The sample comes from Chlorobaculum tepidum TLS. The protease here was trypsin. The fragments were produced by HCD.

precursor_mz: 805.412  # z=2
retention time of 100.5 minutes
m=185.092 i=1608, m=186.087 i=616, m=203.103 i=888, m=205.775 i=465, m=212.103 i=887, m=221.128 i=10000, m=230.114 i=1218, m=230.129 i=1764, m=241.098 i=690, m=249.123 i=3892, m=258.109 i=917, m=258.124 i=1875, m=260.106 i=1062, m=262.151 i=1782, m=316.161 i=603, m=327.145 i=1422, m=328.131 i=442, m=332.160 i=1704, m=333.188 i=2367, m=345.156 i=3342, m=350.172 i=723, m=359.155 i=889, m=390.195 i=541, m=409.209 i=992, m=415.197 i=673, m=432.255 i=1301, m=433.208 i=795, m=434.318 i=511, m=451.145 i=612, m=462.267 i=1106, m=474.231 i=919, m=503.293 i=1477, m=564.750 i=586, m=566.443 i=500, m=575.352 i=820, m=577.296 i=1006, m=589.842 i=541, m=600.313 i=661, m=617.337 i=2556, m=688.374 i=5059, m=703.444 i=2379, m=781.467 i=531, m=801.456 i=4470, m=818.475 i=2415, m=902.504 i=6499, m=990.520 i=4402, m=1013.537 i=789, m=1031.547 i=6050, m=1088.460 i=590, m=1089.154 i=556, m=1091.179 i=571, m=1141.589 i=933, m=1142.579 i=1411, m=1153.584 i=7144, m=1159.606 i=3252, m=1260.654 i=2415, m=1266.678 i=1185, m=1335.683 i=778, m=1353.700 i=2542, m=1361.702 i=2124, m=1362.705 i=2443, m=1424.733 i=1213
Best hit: TFTTQETLANAVSAR
Estimated probability: 99%
Monoisotopic mass: 1608.8107 Da
Taxon: Chlorobaculum tepidum
Measured neutral mass: 1608.809 Da
Peak assignments: 333.188 (y3+), 432.255 (y4+), 503.293 (y5+), 617.337 (y6+), 688.374 (y7+), 801.456 (y8+), 902.504 (y9+), 1031.547 (y10+), 1159.606 (y11+), 1260.654 (y12+), 1361.702 (y13+), 249.123 (b2+), 350.172 (b3+), 316.161 (y3-NH3+), 600.313 (y6-NH3+), 1013.537 (y10-H2O+), 1141.589 (y11-H2O+), 1142.579 (y11-NH3+), 332.160 (b3-H2O+), 433.208 (b4-H2O+), 221.128 (a2+), 185.092 (internal-TT-H2O), 186.087 (internal-AN), 203.103 (internal-TT), 212.103 (internal-TQ-H2O), 230.114 (internal-TQ), 258.109 (internal-QE), 359.155 (internal-TQE), 1362.705 (y13+ M+1)